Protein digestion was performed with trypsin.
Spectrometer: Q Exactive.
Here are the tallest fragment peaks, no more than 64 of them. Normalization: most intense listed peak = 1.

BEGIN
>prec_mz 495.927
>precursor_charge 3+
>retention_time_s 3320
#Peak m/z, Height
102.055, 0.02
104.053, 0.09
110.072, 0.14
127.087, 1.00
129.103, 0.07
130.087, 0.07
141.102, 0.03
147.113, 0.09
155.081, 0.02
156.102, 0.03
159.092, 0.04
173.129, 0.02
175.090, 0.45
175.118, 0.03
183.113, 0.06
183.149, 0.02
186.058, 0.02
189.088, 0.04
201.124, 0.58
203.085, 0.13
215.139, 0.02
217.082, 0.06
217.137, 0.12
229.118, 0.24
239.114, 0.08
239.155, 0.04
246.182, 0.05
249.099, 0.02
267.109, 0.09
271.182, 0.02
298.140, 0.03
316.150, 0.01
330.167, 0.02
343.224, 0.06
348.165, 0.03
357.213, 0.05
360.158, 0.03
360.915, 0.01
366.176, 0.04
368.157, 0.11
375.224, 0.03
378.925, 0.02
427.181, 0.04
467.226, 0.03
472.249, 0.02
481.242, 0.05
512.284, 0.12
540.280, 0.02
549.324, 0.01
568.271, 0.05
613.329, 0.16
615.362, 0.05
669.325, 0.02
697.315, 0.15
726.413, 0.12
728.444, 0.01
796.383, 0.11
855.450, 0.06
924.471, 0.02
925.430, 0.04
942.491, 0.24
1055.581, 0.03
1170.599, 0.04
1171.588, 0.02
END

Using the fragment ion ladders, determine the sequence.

The neutral mass calculated from the precursor m/z 495.927 and charge 3+ is 1484.759 Da.

From the C-terminus, the y series, with water plus one proton (19.018) as its origin:
y1 147.113: +128.095 = K
y2 246.182: +99.069 = V
y3 375.224: +129.042 = E
y4 512.284: +137.060 = H
y5 613.329: +101.045 = T
y6 726.413: +113.084 = L/I
y7 855.450: +129.037 = E
y8 942.491: +87.041 = S
y9 1055.581: +113.090 = L/I
y10 1170.599: +115.018 = D
From the last y ion to the intact peptide (MH+): 315.17 = a gap, not read here

Reading, N- to C-terminus: <gap 315.17>DLSELTHEVK (unresolved stretches are given as masses). Mass does not tell L from I, so L stands for either.

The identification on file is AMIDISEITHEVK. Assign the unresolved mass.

315.17 Da is AMI, whose residues add up to 315.162.
Peptide mass: 1484.754 Da (calculated).

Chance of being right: 99%
What each peak is: y1 +K (147.113) | y2 +V (246.182) | y3 +E (375.224) | y4 +H (512.284) | y5 +T (613.329) | y6 +I (726.413) | y7 +E (855.450) | y8 +S (942.491) | y9 +I (1055.581) | y10 +D (1170.599) | y12(3+) +MI (472.249) | b2 +AM (203.085) | y1-H2O (129.103) | y1-NH3 (130.087) | y3-H2O (357.213) | y8-H2O (924.471) | a2 (175.090) | int(DIS-H2O) (298.140) | int(DIS) (316.150) | int(ISE) (330.167) | int(HEV-H2O) (348.165) | int(MID) (360.158) | int(HEV) (366.176) | int(THE) (368.157) | int(THEV) (467.226) | int(EITH) (481.242) | immonium E (102.055) | immonium M (104.053) | immonium H (110.072)